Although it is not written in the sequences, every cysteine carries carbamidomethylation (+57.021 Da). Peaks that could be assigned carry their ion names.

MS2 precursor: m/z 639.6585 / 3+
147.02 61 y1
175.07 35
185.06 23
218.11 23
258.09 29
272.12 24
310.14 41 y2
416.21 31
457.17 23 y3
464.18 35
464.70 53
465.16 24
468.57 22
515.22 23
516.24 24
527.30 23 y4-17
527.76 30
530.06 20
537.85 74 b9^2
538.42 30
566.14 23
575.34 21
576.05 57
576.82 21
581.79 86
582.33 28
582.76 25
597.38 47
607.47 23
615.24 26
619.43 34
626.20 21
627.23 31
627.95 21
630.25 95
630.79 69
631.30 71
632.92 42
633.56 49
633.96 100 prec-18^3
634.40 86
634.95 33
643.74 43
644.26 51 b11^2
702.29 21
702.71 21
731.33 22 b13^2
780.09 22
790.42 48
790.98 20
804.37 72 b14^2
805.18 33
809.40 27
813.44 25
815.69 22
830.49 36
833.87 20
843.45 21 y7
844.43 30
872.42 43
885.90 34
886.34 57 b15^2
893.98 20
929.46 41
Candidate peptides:
* RRYQSSPAKPDSSFYK [90%]
Modified residues: none | Intensity explained: 23% | Source protein: Band 3 anion transport protein (SLC4A1, P02730) | Stretches of unproven order: R1-K9, P10-D11

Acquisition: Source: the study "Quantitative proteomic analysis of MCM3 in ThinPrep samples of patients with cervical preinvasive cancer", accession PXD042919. The sample originates from Homo sapiens. Pilot clinical proteomics study testing whether proteins measured in residual ThinPrep cervical cytology samples (notably MCM3 and EVPL) can discriminate women with no lesion (NILM), ASC-US and low-grade lesion or worse (≥LSIL). These runs are the label-free DDA shotgun analyses of individual patient ThinPrep samples, measured in monthly batches on two Orbitrap instruments; targeted PRM was used for quantification. Proteins were subjected to digestion with trypsin. Low-resolution MS/MS; allow 0.5 m/z on fragment masses.